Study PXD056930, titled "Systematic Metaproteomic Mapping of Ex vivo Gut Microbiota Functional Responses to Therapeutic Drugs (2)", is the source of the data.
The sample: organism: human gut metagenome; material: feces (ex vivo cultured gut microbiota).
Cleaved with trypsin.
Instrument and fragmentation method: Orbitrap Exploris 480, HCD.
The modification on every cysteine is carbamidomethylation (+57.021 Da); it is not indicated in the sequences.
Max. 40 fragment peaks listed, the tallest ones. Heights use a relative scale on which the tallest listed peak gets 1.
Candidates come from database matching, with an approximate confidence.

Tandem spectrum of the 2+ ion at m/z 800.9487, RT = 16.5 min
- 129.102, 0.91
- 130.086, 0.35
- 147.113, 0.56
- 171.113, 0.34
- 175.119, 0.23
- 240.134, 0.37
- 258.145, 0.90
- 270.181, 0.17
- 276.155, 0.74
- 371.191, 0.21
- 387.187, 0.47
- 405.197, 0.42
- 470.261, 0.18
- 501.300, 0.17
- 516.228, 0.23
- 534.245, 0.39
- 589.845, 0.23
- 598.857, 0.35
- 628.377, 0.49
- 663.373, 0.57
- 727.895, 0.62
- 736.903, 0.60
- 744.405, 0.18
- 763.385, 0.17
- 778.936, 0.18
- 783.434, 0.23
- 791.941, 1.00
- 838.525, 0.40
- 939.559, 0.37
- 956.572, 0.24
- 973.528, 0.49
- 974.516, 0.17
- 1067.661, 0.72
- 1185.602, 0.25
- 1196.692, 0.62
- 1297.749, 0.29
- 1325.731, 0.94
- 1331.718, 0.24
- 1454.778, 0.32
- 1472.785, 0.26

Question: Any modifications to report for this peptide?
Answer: None.

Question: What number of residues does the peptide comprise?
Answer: 14 residues in total.

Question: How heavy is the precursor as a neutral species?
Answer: 1599.883 Da = 2 × (m/z − 1.00728).

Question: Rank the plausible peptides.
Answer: LGVTTRPLTKEEEK
Estimated probability: 99%

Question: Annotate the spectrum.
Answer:
- 791.941: precursor-H2O++
- 1325.731: b12
- 129.102: y1-H2O
- 258.145: y2-H2O
- 276.155: y2
- 1067.661: b10
- 727.895: b13++
- 1196.692: b11
- 663.373: b12++
- 147.113: y1
- 628.377: b6
- 973.528: y8
- 387.187: y3-H2O
- 405.197: y3
- 838.525: b8
- 534.245: y4
- 939.559: b9
- 130.086: y1-NH3
- 598.857: b11++
- 171.113: b2
- 1454.778: b13
- 1297.749: a12
- 1331.718: y11
- 589.845: b11-H2O++
- 516.228: y4-H2O
- 744.405: y13++
- 270.181: b3
- 763.385: y6

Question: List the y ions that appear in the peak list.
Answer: y1, y2, y3, y4, y6, y8, y11 and y13.

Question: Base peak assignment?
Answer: The identity of the m/z 791.941 peak is precursor-H2O++: the whole peptide after loss of water.

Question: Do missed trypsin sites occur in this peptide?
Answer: 1 (after K10).